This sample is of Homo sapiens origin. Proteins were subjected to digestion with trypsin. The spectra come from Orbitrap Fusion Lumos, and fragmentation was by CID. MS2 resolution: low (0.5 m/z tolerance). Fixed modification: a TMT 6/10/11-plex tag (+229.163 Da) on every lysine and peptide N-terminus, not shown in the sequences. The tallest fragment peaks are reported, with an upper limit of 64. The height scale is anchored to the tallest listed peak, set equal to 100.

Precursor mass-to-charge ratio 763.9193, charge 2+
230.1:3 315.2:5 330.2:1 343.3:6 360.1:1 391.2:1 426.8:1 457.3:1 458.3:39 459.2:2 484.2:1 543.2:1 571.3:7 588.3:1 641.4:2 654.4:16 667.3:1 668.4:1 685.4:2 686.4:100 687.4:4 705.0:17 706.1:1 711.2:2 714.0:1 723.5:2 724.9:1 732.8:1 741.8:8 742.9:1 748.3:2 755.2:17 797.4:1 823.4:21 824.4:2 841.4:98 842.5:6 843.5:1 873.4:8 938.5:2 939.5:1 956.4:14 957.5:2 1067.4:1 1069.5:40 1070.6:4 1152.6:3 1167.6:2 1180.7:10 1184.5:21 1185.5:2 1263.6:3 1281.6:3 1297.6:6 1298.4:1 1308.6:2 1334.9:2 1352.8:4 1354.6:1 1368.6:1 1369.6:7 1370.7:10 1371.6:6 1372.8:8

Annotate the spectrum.
458.3 y4, 571.3 y5 +L, 956.4 b6, 1069.5 b7 +L, 1281.6 b9 +DP, 1352.8 b10 +A, 1263.6 b9-H2O, 315.2 a1, 1184.5 y10 or b8, 755.2 precursor-H2O++, 459.2 y4 M+1, 957.5 b6 M+1, 1070.6 b7 M+1

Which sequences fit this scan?
LFATYMLDPAR (95%)

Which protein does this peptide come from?
Retinal guanylyl cyclase 1 (GUCY2D, Q02846), residues 414 to 424.